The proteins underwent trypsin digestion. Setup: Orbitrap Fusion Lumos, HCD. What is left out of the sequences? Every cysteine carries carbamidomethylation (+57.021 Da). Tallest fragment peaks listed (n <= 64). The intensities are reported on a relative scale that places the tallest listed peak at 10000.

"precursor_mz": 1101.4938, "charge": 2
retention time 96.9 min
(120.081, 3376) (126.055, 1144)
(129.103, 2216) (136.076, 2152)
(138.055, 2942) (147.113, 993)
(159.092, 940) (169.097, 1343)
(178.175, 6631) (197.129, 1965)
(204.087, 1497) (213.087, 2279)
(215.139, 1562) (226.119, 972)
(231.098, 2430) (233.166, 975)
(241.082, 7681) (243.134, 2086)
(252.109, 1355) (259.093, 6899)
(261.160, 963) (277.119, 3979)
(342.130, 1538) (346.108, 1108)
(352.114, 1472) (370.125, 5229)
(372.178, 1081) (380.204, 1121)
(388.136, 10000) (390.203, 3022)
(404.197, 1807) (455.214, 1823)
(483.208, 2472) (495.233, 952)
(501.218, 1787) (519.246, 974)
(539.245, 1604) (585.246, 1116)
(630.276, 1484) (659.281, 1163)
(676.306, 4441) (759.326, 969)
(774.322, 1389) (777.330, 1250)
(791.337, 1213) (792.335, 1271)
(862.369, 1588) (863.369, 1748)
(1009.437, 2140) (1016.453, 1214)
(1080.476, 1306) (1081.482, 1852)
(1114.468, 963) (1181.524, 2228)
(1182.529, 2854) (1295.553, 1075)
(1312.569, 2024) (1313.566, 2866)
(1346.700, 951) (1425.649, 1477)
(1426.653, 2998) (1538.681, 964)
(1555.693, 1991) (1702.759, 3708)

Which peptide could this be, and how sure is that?
EEEIFELMTAFADHNKDY (high)

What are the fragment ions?
| m/z | ion |
|---|---|
| 120.08 | immonium F |
| 136.08 | immonium Y |
| 215.14 | int. EI-CO |
| 231.10 | a2 |
| 233.17 | int. IF-CO |
| 241.08 | b2-H2O |
| 243.13 | int. EI |
| 252.11 | int. HN |
| 259.09 | b2 |
| 261.16 | int. IF |
| 277.12 | int. FE |
| 370.13 | b3-H2O |
| 372.18 | int. EEI |
| 380.20 | int. HNK |
| 388.14 | b3 |
| 390.20 | int. EIF |
| 483.21 | b4-H2O |
| 495.23 | int. DHNK |
| 501.22 | b4 |
| 519.25 | int. EEIF |
| 539.25 | y4 |
| 630.28 | b5-H2O |
| 659.28 | y5-NH3 |
| 676.31 | y5 |
| 759.33 | b6-H2O |
| 777.33 | b6 |
| 791.34 | y6 |
| 862.37 | y7 |
| 863.37 | y7 M+1 |
| 1009.44 | y8 |
| 1080.48 | y9 |
| 1181.52 | y10 |
| 1182.53 | y10 M+1 |
| 1312.57 | y11 |
| 1313.57 | y11 M+1 |
| 1425.65 | y12 |

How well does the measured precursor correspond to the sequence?
The theoretical m/z is 1101.4884, which gives an error of +4.9 ppm.

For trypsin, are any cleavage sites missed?
Missed sites: 1, after K16.